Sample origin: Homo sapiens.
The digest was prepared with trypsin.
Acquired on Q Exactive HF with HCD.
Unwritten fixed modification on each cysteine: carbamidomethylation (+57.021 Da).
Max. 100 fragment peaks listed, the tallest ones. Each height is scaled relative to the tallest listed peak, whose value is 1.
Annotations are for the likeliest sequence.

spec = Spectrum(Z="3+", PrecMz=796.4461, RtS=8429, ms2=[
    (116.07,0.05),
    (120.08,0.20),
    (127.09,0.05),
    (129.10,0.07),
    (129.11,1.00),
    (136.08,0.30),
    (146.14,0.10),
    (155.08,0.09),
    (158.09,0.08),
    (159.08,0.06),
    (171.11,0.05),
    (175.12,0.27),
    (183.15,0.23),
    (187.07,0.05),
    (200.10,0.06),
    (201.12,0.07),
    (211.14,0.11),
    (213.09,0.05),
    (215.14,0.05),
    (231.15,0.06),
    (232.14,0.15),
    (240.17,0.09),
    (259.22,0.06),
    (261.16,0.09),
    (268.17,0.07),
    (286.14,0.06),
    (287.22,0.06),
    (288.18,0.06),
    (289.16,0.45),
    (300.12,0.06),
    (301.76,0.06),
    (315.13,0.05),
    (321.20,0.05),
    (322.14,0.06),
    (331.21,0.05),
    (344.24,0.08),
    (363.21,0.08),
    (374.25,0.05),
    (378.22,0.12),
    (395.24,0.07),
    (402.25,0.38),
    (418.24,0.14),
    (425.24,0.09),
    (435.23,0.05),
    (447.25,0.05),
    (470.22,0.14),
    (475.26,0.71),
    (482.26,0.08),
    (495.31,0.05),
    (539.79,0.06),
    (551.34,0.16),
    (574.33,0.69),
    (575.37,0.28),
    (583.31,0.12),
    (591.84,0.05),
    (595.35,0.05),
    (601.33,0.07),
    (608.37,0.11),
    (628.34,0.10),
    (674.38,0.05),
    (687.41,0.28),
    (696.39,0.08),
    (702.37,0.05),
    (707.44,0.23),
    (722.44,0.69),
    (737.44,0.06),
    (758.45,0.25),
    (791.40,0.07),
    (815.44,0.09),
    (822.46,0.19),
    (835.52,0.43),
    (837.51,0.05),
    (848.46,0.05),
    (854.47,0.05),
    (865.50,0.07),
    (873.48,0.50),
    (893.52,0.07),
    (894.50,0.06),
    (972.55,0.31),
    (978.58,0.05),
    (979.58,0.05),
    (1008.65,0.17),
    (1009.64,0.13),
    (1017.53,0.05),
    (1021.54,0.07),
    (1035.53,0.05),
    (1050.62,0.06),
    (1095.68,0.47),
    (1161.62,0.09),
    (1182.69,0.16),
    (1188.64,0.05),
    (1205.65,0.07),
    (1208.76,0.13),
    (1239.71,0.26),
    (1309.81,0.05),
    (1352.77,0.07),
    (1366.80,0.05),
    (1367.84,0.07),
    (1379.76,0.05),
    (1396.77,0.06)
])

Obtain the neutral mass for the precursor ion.
The expression (m/z − 1.00728) × 3 evaluates to 2386.316 Da.

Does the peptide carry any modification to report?
Nope.

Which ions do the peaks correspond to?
{"imm(Y)": 136.08, "y1-17": 158.09, "y1": 175.12, "b2-18": 213.09, "y2": 232.14, "int(LGP)": 268.17, "int(VDA)": 286.14, "b3-18": 300.12, "int(TGY)": 322.14, "y3": 331.21, "y4": 418.24, "int(PIVD)": 425.24, "b5-18": 470.22, "y5": 475.26, "y6": 574.33, "b6-18": 583.31, "y12(2+)": 591.84, "b6": 601.33, "y7": 687.41, "b7-18": 696.39, "y8": 758.45, "b8": 815.44, "b9-18": 854.47, "y9": 873.48, "y10": 972.55, "b10-18": 1017.53, "b10": 1035.53, "y12": 1182.69, "b12": 1205.65, "y13": 1239.71}

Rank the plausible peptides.
ETSLGLLTGYLGPIVDAIVGSVGR
P(correct): 0.99

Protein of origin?
RasGAP-activating-like protein 1 (RASAL1, O95294), residues 409 to 432.

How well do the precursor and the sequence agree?
The calculated m/z is 796.4442, so the error is +2.4 ppm.